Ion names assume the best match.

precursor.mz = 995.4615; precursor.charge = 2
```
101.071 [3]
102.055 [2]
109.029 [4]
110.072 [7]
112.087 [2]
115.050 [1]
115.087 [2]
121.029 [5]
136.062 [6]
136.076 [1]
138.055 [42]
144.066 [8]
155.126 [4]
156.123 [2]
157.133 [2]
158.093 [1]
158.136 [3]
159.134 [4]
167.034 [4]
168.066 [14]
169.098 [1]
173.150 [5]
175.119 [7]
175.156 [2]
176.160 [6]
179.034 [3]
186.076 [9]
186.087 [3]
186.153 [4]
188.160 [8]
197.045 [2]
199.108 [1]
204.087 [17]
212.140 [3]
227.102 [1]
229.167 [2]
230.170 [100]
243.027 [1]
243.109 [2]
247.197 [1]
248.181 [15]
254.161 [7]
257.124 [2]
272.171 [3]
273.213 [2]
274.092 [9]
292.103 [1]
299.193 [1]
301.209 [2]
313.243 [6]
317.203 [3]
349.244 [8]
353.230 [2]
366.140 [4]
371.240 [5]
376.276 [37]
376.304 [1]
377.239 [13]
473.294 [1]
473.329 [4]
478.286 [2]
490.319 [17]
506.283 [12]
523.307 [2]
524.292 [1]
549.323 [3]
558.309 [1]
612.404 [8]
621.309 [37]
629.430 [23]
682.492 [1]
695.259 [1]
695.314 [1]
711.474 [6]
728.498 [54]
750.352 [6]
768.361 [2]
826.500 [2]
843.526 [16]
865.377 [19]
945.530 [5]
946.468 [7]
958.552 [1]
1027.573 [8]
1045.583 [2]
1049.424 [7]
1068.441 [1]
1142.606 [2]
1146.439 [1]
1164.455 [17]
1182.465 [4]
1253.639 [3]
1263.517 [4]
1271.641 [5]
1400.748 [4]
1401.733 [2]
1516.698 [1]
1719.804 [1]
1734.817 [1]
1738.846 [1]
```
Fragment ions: y1 +K(tmt) at 376.276, y3 +PR at 629.430, y4 +V at 728.498, y5 +D at 843.526, y6 +D at 958.552, b1 +(tmt)-F at 377.239, b2 +E at 506.283, b3 +D at 621.309, b4 +E at 750.352, b5 +D at 865.377, y3-NH3 at 612.404, y4-NH3 at 711.474, y5-NH3 at 826.500, y7-H3PO4 at 1027.573, y8-H3PO4 at 1142.606, y9-H3PO4 at 1271.641, b7-H3PO4 at 1049.424, b8-H3PO4 at 1164.455, b9-H3PO4 at 1263.517, a1 at 349.244, a2 at 478.286, precursor-H3PO4++ at 946.468, int PR at 254.161, int VPR at 353.230, E immonium at 102.055, R-NH3 immonium at 112.087, whole tag at 230.170
Assignment: (tmt)-FEDEDS(ph)DDVPRK(tmt) (confidence 99%)
Formula: C76[13C]8H131N18[15N]2O33P; Monoisotopic mass: 1988.9134 Da; Bond coverage: 10 of 11; Measured neutral mass: 1988.908 Da

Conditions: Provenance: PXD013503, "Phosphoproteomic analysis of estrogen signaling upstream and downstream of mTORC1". Derived from Homo sapiens. The sample: strain: MCF-7; material: cells; mixed conditions: estrogen; estrogen plus rapamycin. The instrument was Q Exactive.